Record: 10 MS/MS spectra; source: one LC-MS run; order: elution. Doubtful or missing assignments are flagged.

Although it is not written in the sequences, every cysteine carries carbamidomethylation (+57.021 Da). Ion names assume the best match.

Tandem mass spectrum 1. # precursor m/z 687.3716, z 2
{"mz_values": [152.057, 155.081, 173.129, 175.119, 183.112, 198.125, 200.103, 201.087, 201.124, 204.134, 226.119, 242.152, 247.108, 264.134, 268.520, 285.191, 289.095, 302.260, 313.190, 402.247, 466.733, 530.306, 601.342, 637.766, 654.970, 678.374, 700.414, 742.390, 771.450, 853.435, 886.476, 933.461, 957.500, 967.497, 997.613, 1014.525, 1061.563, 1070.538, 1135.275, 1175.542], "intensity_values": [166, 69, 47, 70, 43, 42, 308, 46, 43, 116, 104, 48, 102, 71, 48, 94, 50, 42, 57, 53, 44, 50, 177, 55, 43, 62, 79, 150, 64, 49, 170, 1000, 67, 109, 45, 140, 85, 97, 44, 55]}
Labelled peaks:
933.461,y8
200.103,b3
285.191,a4
1061.563,y9
175.119,y1
957.500,b10-NH3
678.374,precursor-H2O²⁺
313.190,b4
242.152,int. GAL
Candidate peptides:
  AGALKPYAAMQPR (prob. 0.90)
Monoisotopic mass: 1372.7285 Da | Error: +0.1 ppm | Bonds covered: 4 of 12 | Protein: Extra-cytoplasmic Solute Receptor (bug, Q1LS60) | Protein positions: 217-229 | Precursor neutral mass: 1372.729 Da
Looks chimeric with: EACGADAVAQINR (2+, m/z 687.82): b2 201.087, y3 402.247, y4 530.306, y5 601.342, y6 700.414, y7 771.450, y8 886.476

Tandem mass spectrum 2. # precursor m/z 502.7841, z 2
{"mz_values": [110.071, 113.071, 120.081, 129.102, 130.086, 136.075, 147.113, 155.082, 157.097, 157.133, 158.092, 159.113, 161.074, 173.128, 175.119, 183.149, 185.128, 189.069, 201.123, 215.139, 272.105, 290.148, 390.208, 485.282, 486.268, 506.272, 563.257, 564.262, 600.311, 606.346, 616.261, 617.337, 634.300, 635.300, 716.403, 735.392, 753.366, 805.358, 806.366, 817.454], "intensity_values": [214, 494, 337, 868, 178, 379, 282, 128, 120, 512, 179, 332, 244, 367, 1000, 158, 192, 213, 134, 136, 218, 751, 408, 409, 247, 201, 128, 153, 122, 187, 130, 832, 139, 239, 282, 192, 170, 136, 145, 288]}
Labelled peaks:
129.102,a2
147.113,y1
735.392,y7
606.346,y6
130.086,y1-NH3
201.123,y2-NH3
157.097,b2
Candidate peptides:
  GVIETVTSAK (prob. 0.90)
Monoisotopic mass: 1003.5550 Da | Error: -1.3 ppm | Bonds covered: 4 of 9 | Protein: L-carnitine dehydratase/bile acid-inducible protein (Rmet_2125, Q1LLH2) | Protein positions: 334-343 | Precursor neutral mass: 1003.554 Da
Looks chimeric with: GMTVNLGTGR (2+, m/z 503.26): y1 175.119, b2 189.069, y4 390.208, y6 617.337, y7 716.403, y8 817.454

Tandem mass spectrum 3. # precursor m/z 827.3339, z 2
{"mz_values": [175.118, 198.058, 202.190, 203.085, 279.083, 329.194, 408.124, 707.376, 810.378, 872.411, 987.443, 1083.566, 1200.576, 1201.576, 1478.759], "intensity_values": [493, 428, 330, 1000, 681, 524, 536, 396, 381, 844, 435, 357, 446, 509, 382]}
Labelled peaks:
872.411,y7
279.083,b2
408.124,b3
987.443,y8
Candidate peptides:
  M[Oxidation]MECVDGEYQTFK (prob. 0.55)
  MM[Oxidation]ECVDGEYQTFK (prob. 0.35)
Protein: Pyruvate dehydrogenase E1 component (aceE, Q1LP44) | Protein positions: 321-333 | Precursor neutral mass: 1652.653 Da

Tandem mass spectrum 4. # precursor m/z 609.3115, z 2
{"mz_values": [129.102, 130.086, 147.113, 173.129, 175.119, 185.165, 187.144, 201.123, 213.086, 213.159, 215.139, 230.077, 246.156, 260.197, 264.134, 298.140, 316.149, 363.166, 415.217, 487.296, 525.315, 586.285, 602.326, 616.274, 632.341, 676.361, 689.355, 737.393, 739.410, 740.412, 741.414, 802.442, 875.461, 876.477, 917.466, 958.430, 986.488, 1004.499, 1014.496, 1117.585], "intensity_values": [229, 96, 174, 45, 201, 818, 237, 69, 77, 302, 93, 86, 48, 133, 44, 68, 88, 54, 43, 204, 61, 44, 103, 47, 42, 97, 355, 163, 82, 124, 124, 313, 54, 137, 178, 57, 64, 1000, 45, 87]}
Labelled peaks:
129.102,y1-H2O
147.113,y1
260.197,y2
130.086,y1-NH3
230.077,b3
958.430,b9
875.461,y7
586.285,b6
632.341,y5
Candidate peptides:
  DGGIKDWADLK (prob. 0.90)
Monoisotopic mass: 1216.6088 Da | Error: -0.3 ppm | Bonds covered: 5 of 10 | Protein: Glutamate and aspartate transporter subunit periplasmic-binding component of ABC superfamily (gltI, Q1LRE1) | Protein positions: 139-149 | Precursor neutral mass: 1216.608 Da
Looks chimeric with: VLSDLSDQLAR (2+, m/z 608.83): y1 175.119, b2 213.159, y2 246.156, b4 415.217, y4 487.296, y5 602.326, y6 689.355, y7 802.442, y8 917.466, y9 1004.499, y10 1117.585

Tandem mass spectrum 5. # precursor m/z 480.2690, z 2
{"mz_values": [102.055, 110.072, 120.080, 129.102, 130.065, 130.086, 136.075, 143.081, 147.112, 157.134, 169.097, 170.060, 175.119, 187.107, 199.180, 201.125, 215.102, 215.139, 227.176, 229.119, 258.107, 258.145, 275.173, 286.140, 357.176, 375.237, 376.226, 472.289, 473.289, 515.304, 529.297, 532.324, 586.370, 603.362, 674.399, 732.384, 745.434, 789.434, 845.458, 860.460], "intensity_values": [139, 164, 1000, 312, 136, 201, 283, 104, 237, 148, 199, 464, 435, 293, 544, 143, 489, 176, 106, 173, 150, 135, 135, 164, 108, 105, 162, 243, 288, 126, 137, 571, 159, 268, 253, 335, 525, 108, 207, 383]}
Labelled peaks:
120.080,imm. F
532.324,y4
745.434,y7
215.102,b2
175.119,y1
860.460,y8
187.107,a2
603.362,y5
674.399,y6
169.097,int. AP
286.140,b3
258.107,int. DAA
258.145,a3
357.176,b4
143.081,int. AA
Candidate peptides:
  VDAAAPLFR (prob. 0.99)
Monoisotopic mass: 958.5236 Da | Error: -0.2 ppm | Bonds covered: 6 of 8 | Protein: Heavy metal cation tricomponent efflux membrane fusion protein NimB (CzcB-like) (nimB, Q1LBD5) | Protein positions: 204-212 | Precursor neutral mass: 958.523 Da

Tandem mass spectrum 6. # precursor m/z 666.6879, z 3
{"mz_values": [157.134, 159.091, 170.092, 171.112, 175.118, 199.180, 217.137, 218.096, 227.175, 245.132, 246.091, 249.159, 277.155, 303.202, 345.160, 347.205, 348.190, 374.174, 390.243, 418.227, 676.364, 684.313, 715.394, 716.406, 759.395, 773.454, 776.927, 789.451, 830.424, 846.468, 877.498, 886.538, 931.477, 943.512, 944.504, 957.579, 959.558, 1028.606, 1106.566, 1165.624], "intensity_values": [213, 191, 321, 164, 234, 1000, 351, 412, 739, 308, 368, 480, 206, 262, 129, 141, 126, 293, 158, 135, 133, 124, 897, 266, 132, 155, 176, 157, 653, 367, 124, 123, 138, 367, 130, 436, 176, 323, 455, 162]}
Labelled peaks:
957.579,y9
218.096,a2
246.091,b2
1028.606,y10
175.118,y1
776.927,y16²⁺
773.454,y7
347.205,y3
345.160,b3
886.538,y8
Candidate peptides:
  NMVTGASTAHAAIVLVDATR (prob. 0.90)
Monoisotopic mass: 1997.0364 Da | Error: +2.7 ppm | Bonds covered: 9 of 19 | Protein: sulfate adenylyltransferase (cysN, Q1LJJ1) | Protein positions: 105-124 | Precursor neutral mass: 1997.042 Da
Looks chimeric with: LLYIDPTVDGVK (2+, m/z 666.88): b2 227.175, y3 303.202, b3 390.243, y4 418.227, y8 830.424, y9 943.512

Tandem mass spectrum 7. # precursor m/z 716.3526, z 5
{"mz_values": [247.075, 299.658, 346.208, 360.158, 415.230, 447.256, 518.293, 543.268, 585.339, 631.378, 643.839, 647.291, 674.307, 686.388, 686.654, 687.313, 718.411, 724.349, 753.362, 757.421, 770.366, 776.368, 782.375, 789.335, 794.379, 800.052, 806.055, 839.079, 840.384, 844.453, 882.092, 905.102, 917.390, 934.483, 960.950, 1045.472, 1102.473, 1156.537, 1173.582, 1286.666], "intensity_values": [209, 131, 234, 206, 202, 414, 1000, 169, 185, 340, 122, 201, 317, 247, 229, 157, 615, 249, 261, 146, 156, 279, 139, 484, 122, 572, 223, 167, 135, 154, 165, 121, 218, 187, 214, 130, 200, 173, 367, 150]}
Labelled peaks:
518.293,y6
718.411,y8
447.256,y5
631.378,y7
753.362,b21³⁺
724.349,b20³⁺
346.208,y4
686.654,b19³⁺
806.055,b23³⁺
960.950,b18²⁺
415.230,y9-H2O²⁺
647.291,b12²⁺
934.483,y10
839.079,b24³⁺
882.092,b25³⁺
782.375,b22³⁺
840.384,b16²⁺
Candidate peptides:
  KPTPSDESQADHLSDALQHLSSAVESESIATGAAK (prob. 0.90)
Monoisotopic mass: 3576.7180 Da | Error: +2.4 ppm | Bonds covered: 15 of 34 | Protein: Major surface protein 3 (Rmet_2133, Q1LLG4) | Protein positions: 7-41 | Precursor neutral mass: 3576.727 Da

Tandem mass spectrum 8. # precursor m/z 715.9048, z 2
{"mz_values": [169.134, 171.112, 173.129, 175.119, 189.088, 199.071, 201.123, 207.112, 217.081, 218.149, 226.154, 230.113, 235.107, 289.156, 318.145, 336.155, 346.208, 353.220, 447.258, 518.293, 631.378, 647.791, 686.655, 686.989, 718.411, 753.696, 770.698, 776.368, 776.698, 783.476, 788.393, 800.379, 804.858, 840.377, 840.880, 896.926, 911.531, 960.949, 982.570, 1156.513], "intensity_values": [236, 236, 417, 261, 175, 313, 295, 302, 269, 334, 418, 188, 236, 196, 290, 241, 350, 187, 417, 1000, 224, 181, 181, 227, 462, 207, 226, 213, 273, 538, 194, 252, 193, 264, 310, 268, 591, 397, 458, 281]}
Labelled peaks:
911.531,y9
783.476,y7
982.570,y10
447.258,y9-H2O²⁺
207.112,a2
318.145,b3-H2O
175.119,y1
336.155,b3
235.107,b2
Candidate peptides:
  SFTLAGAPLSLTPR (prob. 0.90)
Monoisotopic mass: 1429.7929 Da | Error: +1.5 ppm | Bonds covered: 6 of 13 | Protein: Two-component response regulator (Rmet_3585, Q1LHB9) | Protein positions: 140-153 | Precursor neutral mass: 1429.795 Da
Looks chimeric with: KPTPSDESQADHLSDALQHLSSAVESESIATGAAK (5+, m/z 716.35): y2 218.149, b2 226.154, y4 346.208, y6 518.293, y7 631.378, y8 718.411, b11 1156.513

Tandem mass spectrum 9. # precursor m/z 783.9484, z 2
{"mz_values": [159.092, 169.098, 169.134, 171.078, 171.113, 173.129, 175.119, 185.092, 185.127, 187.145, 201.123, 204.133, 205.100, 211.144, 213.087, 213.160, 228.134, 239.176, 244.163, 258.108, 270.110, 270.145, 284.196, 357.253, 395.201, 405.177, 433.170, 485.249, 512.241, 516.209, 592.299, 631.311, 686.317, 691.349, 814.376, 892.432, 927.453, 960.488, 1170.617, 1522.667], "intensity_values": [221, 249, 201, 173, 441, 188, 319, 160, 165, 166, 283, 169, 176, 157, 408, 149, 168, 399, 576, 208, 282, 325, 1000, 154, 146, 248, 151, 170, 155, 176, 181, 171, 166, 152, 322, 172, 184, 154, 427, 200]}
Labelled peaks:
284.196,b3
244.163,y2
171.113,b2
1170.617,y11
159.092,imm. W
357.253,y3
Candidate peptides:
  IGLLPDSGGTWLLPK (prob. 0.90)
Monoisotopic mass: 1565.8817 Da | Error: +0.3 ppm | Bonds covered: 5 of 14 | Protein: Acyl-CoA hydratase (paaG, Q1LIJ1) | Protein positions: 157-171 | Precursor neutral mass: 1565.882 Da

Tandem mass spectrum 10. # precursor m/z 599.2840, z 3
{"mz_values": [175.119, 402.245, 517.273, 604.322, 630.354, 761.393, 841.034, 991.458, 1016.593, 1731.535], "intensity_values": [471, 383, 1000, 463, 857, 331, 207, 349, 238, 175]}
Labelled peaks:
517.273,y4
630.354,y5
175.119,y1
402.245,y3
991.458,y8
761.393,y6
Candidate peptides:
  FGLQEMVDDMLDNLR (prob. 0.90)
Monoisotopic mass: 1794.8281 Da | Error: +1.2 ppm | Bonds covered: 6 of 14 | Protein: NAD-dependent epimerase/dehydratase (Rmet_4804, Q1LDW0) | Protein positions: 302-316 | Precursor neutral mass: 1794.830 Da

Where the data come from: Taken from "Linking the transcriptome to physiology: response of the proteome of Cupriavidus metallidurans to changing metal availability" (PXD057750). Biological source: Cupriavidus metallidurans CH34. Experimental condition: medium: Tris-buffered mineral salt medium with sodium gluconate. Protease for the digest: trypsin. Data were collected with HCD fragmentation on Orbitrap Exploris 480.